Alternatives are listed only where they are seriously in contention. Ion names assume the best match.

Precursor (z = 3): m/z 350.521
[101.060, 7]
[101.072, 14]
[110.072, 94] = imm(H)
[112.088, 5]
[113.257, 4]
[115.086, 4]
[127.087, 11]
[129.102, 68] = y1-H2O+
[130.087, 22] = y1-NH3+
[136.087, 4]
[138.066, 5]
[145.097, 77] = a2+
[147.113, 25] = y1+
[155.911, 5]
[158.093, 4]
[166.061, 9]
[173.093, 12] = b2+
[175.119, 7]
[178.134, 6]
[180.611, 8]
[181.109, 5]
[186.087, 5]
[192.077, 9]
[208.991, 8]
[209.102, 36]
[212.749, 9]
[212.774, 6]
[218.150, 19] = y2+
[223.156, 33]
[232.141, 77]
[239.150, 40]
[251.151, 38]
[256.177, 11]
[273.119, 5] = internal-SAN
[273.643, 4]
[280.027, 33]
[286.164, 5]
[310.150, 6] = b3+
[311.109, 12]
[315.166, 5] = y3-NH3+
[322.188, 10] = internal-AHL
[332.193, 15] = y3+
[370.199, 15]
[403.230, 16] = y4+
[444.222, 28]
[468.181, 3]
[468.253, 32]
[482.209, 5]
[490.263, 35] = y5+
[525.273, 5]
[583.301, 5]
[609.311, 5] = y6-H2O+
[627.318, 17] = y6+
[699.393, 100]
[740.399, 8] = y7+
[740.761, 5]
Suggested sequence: TAHLHSANAK
Confidence: 0.99
Modified residues: none | Molecular formula: C44H72N16O14 | Theoretical neutral mass: 1048.5414 Da | Share of listed intensity explained: 41% | Bond coverage: 8 of 9 | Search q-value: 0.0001 | Taxon: Bacillus subtilis | Neutral mass: 1048.541 Da | Order not fixed by the main ion series: T1-A2

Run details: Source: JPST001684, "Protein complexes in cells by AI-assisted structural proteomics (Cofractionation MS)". The sample was prepared from Bacillus subtilis subsp. subtilis str. 168. Sample conditions: strain: 168. Enzyme used for proteolysis: trypsin. The mass spectrometer was Q Exactive.